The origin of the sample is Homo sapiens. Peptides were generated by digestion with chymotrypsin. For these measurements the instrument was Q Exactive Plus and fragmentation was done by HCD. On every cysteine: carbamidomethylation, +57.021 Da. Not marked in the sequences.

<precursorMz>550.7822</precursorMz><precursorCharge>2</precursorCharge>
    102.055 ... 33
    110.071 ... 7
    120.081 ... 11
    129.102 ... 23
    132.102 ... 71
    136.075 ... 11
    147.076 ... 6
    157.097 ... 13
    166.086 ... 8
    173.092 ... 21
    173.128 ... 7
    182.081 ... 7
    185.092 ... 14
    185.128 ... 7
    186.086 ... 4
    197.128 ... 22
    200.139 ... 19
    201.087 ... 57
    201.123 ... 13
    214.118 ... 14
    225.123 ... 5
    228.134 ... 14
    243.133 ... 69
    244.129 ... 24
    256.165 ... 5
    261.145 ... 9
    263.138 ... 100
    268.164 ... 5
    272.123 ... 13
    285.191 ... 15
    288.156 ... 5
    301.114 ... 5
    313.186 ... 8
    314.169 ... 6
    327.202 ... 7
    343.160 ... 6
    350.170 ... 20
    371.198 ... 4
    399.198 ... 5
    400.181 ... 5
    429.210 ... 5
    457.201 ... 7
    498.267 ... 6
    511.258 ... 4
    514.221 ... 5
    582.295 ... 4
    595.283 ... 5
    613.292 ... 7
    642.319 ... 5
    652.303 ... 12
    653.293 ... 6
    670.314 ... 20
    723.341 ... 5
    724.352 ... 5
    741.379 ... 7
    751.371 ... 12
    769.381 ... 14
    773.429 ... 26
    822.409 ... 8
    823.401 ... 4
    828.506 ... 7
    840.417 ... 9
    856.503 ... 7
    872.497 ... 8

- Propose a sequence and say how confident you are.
  VGGVGQDGVAEL, probability 99%

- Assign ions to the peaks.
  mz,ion
132.102,y(1)
261.145,y(2)
157.097,b(2)
214.118,b(3)
313.186,b(4)
498.267,b(6)
613.292,b(7)
670.314,b(8)
769.381,b(9)
840.417,b(10)
243.133,y(2)-H2O
314.169,y(3)-H2O
595.283,b(7)-H2O
652.303,b(8)-H2O
653.293,b(8)-NH3
751.371,b(9)-H2O
822.409,b(10)-H2O
129.102,a(2)
285.191,a(4)
642.319,a(8)
228.134,int. GVA
272.123,int. DGV
301.114,int. GQD
343.160,int. DGVA
400.181,int. VGQD
102.055,immonium E

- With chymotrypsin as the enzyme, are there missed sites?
  Missed cleavages: none.

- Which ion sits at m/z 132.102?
  That peak, m/z 132.102, is y(1): the last residue (L), charge 1+.

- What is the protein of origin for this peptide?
  Immunoglobulin superfamily member 8 (IGSF8, Q969P0), residues 497 to 508.